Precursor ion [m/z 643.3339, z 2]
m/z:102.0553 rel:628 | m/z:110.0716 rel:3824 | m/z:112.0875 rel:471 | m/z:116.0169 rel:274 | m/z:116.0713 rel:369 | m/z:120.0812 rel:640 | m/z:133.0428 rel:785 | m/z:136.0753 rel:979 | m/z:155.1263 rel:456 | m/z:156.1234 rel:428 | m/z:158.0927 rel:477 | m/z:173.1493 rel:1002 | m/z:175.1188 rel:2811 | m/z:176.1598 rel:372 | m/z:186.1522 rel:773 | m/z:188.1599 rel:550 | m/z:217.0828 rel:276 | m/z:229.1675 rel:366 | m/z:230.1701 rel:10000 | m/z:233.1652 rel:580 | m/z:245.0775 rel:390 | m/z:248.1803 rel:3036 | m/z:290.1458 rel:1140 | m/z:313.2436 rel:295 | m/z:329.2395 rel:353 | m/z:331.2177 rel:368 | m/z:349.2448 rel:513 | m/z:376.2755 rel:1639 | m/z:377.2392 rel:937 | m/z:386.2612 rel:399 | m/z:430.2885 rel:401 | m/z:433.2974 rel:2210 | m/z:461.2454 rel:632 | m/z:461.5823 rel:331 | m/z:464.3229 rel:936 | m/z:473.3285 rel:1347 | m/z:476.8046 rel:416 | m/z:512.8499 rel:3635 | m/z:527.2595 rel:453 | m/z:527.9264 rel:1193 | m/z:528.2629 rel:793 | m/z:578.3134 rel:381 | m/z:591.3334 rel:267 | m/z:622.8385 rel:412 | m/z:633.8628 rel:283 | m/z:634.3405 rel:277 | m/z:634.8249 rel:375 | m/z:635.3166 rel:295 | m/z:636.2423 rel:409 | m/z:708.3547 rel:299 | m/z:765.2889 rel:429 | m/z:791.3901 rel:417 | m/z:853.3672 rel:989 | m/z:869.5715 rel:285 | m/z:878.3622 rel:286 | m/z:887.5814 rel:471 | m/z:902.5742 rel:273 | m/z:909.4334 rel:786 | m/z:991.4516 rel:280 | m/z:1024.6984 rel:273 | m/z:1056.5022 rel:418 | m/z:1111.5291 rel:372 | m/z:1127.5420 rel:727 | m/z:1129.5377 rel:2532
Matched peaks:
mz,ion
376.2755,y1
433.2974,y2
708.3547,y4
909.4334,y6
377.2392,b1
578.3134,b3
853.3672,b5
349.2448,a1
634.8249,prec-NH3++
120.0812,Imm-F
133.0428,Imm-C(cam)
230.1701,whole tag
Leading candidate: [TMT6plex]-FSNC[Carbamidomethyl]N[Deamidated]GK[TMT6plex]
Match probability: 0.95
Calculated mass: 1284.6538 Da
Precursor mass error: -0.4 ppm
Bond coverage: 4 of 6
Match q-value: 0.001
Protein match: Cadherin-2 (CDH2, A0A8C0SNQ2)
Measured neutral mass: 1284.653 Da

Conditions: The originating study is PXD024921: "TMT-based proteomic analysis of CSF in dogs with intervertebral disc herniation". The analysed material came from Canis lupus familiaris. Sample conditions: material: cerebrospinal fluid; multiplexed groups: intervertebral disc herniation and healthy control, with pooled internal standard. Protein digestion was performed with trypsin. MS instrument: Q Exactive Plus.